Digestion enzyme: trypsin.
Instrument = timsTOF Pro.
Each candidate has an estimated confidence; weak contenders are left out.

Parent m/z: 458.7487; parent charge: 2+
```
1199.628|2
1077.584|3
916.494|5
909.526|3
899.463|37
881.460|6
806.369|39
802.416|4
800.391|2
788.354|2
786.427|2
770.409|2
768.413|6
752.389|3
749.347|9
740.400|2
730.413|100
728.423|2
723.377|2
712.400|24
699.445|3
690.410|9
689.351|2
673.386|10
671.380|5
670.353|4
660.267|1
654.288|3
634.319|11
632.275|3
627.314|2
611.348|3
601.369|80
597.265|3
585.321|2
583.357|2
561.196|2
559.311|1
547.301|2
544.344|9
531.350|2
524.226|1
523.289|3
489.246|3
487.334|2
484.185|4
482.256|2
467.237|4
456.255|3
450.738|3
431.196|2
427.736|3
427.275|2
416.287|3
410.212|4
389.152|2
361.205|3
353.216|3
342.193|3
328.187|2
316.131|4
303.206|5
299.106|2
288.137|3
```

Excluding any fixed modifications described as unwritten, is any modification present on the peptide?
No, there is none to report.

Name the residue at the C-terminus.
Lysine [K].

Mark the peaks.
y3 = 303.206, y4 = 416.287, y6 = 544.344, y7 = 601.369, y8 = 730.413, b2 = 316.131, y8-H2O = 712.400, a2 = 288.137, prec = 916.494

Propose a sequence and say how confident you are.
  WEGGALGVK, secure

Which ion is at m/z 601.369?
The peak at m/z 601.369 is the ion y7, which here means the last 7 residues (GGALGVK), charge 1+.

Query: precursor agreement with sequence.
The calculated value is m/z 458.7480, and the resulting error is +1.6 ppm.

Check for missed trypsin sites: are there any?
Zero missed sites.

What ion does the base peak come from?
The signal at m/z 730.413 corresponds to y8, namely the last 8 residues (EGGALGVK), charge 1+.